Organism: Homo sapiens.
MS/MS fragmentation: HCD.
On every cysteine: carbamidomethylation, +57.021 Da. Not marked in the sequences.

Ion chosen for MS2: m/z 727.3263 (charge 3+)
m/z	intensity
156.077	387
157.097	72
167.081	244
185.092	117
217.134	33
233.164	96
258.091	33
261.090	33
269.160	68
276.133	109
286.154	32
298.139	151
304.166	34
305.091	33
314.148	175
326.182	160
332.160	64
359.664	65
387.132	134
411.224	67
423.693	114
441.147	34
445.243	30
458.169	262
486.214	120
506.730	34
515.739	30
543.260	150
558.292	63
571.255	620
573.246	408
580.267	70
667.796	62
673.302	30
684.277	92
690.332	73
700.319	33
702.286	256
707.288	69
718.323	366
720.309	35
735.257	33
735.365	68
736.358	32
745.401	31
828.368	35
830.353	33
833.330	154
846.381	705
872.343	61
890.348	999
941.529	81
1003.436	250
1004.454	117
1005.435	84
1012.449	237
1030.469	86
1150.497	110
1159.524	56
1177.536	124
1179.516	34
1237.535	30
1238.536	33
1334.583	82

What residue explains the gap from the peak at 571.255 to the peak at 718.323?
The spacing of 147.068 matches phenylalanine (F), whose residue mass is 147.068.

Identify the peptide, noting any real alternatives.
1) CPEALFQPSFLGMESCGIH (almost certain, 98%)

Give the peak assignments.
y1 = 156.077, internal PS-CO = 157.097, internal PS-H2O = 167.081, internal PS = 185.092, b2 = 258.091, internal ME = 261.090, y2 = 269.160, internal FQ = 276.133, internal PEA = 298.139, internal SCG = 305.091, internal PSF-H2O = 314.148, y3 = 326.182, internal PSF = 332.160, b3 = 387.132, internal PEAL = 411.224, internal PSFL = 445.243, b4 = 458.169, y4 = 486.214, a5 = 543.260, internal PEALF = 558.292, b5 = 571.255, y5 = 573.246, y12++ = 667.796, y6-H2O = 684.277, a6 = 690.332, b6-H2O = 700.319, y6 = 702.286, b6 = 718.323, b7-H2O = 828.368, y7 = 833.330, b7 = 846.381, y8-H2O = 872.343, y8 = 890.348, y9 = 1003.436, b9-H2O = 1012.449, b9 = 1030.469, y10 = 1150.497, b10-H2O = 1159.524, b10 = 1177.536, y11 = 1237.535, y11 iso1 = 1238.536, y12 = 1334.583

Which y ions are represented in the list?
y1, y2, y3, y4, y5, y6, y7, y8, y9, y10, y11 and y12.

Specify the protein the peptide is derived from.
Actin, cytoplasmic 2 (ACTG1, P63261), residues 257 to 275 (other genes whose proteins hold it: 1).